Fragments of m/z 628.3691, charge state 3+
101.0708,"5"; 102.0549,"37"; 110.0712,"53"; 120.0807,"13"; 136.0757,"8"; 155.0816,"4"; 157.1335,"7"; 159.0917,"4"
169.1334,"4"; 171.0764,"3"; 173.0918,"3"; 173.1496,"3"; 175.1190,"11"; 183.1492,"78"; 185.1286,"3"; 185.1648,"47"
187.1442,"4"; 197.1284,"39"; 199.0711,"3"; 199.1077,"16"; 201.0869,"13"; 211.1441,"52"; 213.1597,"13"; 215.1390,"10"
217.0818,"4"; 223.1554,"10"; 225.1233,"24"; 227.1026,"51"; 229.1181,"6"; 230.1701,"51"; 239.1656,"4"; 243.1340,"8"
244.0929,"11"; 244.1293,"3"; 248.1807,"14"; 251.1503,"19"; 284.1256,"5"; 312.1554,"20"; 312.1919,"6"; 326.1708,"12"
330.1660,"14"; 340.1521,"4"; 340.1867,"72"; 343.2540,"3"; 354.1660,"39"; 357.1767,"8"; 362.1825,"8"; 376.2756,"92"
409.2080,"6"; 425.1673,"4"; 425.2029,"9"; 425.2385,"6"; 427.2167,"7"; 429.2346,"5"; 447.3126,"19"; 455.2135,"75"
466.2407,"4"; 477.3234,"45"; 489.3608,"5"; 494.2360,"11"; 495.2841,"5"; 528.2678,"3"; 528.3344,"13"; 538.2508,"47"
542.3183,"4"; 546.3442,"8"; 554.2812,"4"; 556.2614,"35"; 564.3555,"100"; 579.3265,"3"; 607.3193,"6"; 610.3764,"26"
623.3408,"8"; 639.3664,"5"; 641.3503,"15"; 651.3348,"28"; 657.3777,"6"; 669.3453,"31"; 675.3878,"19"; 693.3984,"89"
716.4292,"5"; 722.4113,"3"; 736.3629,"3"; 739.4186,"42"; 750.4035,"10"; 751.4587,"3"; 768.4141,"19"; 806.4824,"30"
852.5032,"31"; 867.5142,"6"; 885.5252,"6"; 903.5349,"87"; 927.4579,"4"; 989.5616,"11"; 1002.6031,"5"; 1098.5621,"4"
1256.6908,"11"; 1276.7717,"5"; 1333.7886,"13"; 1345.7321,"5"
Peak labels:
y1 +K(+229.16)	376.2756
y2 +T	477.3234
y2 2+	239.1656
y3 +S	564.3555
y4 +E	693.3984
y5 +L	806.4824
y6 +P	903.5349
y7 +V	1002.6031
b2 +LV	213.1597
b7	768.4141
y3-H2O	546.3442
y4-H2O	675.3878
y10-H2O 2+	657.3777
b7-H2O	750.4035
a2	185.1648
int(LDT-H2O)	312.1554
int(VPE)	326.1708
int(LDT)	330.1660
int(PEL)	340.1867
int(PLES)	427.2167
int(DTIV)	429.2346
int(PELD)	455.2135
int(PLEST)	528.2678
int(PELDT)	556.2614
int(PELDTI)	669.3453
immonium E	102.0549
cleaved tag	230.1701
Best match: LVPELDTIVPLESTK(+229.16)
Est. probability: 99%
Calculated monoisotopic mass: 1882.0866 Da; Error: -0.6 ppm; Intensity explained: 50%; Backbone bonds with an ion: 9 of 14; Source protein: Propionyl-CoA carboxylase beta chain, mitochondrial (PCCB, P05166); Protein positions: 298-312; Species: Homo sapiens

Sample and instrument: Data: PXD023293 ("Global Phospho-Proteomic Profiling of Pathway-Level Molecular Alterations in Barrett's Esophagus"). The sample was taken from Homo sapiens. Experimental condition: material: esophageal biopsy; multiplexed: Barrett's esophagus, paired adjacent normal and non-Barrett's control biopsies. The digestion used trypsin. Acquisition was done on Q Exactive HF-X. Multiply charged fragments may be listed at their singly charged m/z, since the data were charge-deconvoluted.